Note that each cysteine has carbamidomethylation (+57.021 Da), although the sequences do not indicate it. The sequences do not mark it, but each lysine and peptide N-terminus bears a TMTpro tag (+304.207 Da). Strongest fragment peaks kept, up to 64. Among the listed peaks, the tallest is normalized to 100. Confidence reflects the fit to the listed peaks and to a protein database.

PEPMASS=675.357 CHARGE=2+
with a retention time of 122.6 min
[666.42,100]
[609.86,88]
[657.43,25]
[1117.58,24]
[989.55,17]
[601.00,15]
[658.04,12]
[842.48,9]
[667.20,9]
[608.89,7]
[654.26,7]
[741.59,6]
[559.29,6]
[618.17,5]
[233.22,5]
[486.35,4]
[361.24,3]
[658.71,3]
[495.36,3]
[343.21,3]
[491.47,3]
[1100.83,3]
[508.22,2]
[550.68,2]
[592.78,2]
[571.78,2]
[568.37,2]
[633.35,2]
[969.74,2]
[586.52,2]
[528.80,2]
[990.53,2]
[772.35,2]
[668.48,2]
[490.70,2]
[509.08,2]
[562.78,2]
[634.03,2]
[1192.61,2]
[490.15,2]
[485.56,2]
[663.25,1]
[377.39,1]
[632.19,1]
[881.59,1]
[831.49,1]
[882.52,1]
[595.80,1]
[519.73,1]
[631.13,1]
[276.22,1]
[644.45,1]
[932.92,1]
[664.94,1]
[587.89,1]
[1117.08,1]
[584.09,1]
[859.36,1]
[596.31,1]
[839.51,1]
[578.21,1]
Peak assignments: 666.42 -> precursor-H2O(2+), 1117.58 -> b6, 989.55 -> b5, 842.48 -> b4, 741.59 -> b3, 233.22 -> y2, 361.24 -> y3, 343.21 -> y3-H2O, 491.47 -> b1, 508.22 -> y4, 990.53 -> b5 iso1
Ranking:
- WSYTFQTL | very high, 99%
Mods: only the fixed ones | Elemental formula: C59[13C]7H93N11[15N]2O17 | Bond coverage: 5 of 7 | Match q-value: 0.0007 | From protein: Deoxyguanosine kinase, mitochondrial (Dguok, Q9QX60) | Position in protein: 106-113 | Order not shown by the fragments: S2-Y3, T7-L8

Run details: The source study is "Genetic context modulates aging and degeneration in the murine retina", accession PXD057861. Derived from Mus musculus. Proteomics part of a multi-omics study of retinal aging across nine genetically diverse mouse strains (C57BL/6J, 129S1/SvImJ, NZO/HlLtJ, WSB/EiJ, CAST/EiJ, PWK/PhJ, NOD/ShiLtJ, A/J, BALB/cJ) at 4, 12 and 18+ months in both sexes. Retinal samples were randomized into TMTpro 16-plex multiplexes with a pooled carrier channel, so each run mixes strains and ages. Protease for the digest: trypsin. The fragmentation method was CID, and the measurements were made on Orbitrap Eclipse. Low-resolution MS/MS; allow 0.5 m/z on fragment masses.